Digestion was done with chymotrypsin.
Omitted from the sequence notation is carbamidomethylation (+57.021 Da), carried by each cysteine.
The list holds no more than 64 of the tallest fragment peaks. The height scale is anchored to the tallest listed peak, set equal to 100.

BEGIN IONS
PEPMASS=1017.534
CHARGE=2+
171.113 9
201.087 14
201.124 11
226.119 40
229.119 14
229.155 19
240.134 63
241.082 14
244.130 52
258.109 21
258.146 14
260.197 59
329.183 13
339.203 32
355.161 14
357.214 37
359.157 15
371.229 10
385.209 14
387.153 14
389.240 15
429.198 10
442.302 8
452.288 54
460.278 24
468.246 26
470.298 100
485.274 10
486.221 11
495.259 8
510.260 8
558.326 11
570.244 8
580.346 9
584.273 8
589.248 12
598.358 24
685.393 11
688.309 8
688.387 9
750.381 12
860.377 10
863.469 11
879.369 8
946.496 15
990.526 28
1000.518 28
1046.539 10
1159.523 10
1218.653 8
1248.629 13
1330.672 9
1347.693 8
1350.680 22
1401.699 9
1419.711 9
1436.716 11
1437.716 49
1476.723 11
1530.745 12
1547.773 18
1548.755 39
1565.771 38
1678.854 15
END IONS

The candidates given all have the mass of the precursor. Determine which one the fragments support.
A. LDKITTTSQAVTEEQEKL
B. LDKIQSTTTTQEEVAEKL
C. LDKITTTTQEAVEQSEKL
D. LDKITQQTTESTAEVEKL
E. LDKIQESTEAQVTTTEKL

Best fit: B
b and y ions matched: 6 for A, 12 for B, 5 for C, 6 for D and 7 for E.

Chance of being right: 0.99
Peak identities:
ion	m/z
b4+	470.298
y2+	260.197
b4-H2O+	452.288
b3+	357.214
b3-H2O+	339.203
y4+	460.278
b5+	598.358
y3+	389.240
int TQE	359.157
b2+	229.119
int QEE	387.153
y11+	1248.629
int IQS	329.183
b6+	685.393
y13+	1436.716
a2+	201.124
int QEEV	486.221
y3-H2O+	371.229
int EEVA	429.198
y9+	1046.539
int DKIQ	485.274
b5-H2O+	580.346
y6+	688.387
a4+	442.302